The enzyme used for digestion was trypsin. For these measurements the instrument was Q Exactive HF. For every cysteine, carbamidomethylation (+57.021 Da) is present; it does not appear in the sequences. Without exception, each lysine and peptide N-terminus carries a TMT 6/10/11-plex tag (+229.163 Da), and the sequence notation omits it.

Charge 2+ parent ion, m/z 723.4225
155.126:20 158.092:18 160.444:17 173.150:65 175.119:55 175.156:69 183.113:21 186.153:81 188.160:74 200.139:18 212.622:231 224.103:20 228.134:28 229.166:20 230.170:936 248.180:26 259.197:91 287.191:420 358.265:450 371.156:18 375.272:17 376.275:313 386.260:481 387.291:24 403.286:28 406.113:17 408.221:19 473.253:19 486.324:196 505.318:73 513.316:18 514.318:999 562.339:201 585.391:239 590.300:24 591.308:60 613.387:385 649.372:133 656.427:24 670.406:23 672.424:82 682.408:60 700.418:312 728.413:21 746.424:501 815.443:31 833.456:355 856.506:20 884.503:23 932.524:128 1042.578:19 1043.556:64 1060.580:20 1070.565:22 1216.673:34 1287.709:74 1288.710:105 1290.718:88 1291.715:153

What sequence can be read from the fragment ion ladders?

In neutral form, the 2+ precursor at m/z 723.4225 has a mass of 1444.830 Da.

The y series is read from the C-terminus and starts from water plus a proton (19.018):
y1 376.275: +357.257 = K(+229.16)
y2 505.318: +129.043 = E
y3 562.339: +57.021 = G
y4 649.372: +87.033 = S
y5 746.424: +97.052 = P
y6 833.456: +87.032 = S
y7 932.524: +99.068 = V
y8 1060.580: +128.056 = Q
Mass difference, last y ion to MH+: 385.26 = a gap that may be R, or G + V, after taking off the terminal +229.16 (this step gives no order)

The b series is read from the N-terminus and starts from a proton (1.007):
b1 287.191: +286.184 = G with the terminal +229.16
b2 386.260: +99.069 = V
b3 514.318: +128.058 = Q
b4 613.387: +99.069 = V
b5 700.418: +87.031 = S
b7 884.503: +184.085 = a gap that may be P + S (this step gives no order)
b? 1070.565: +186.062 = a gap that may be W, or A + D, or E + G (this step gives no order)
What remains between the final b ion and the whole peptide (MH+, less water)? 357.26 = K(+229.16)

GVQVSPSGEK is the matched peptide, and its calculated mass is 1444.829 Da.

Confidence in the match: 99%
Annotation: 514.32 is b_3, 230.17 is intact tag, 746.42 is y_5, 386.26 is b_2, 358.27 is a_2, 287.19 is b_1, 613.39 is b_4, 833.46 is y_6, 376.28 is y_1, 700.42 is b_5, 585.39 is a_4, 562.34 is y_3, 486.32 is a_3, 649.37 is y_4, 932.52 is y_7, 259.20 is a_1, 672.42 is a_5, 505.32 is y_2, 1043.56 is y_8-NH3, 682.41 is b_5-H2O, 815.44 is y_6-H2O, 228.13 is VQ internal, 884.50 is b_7, 1070.57 is b_9, 728.41 is y_5-H2O, 1060.58 is y_8, 856.51 is a_7, 1042.58 is y_8-H2O, 371.16 is PSGE internal, 200.14 is VQ-CO internal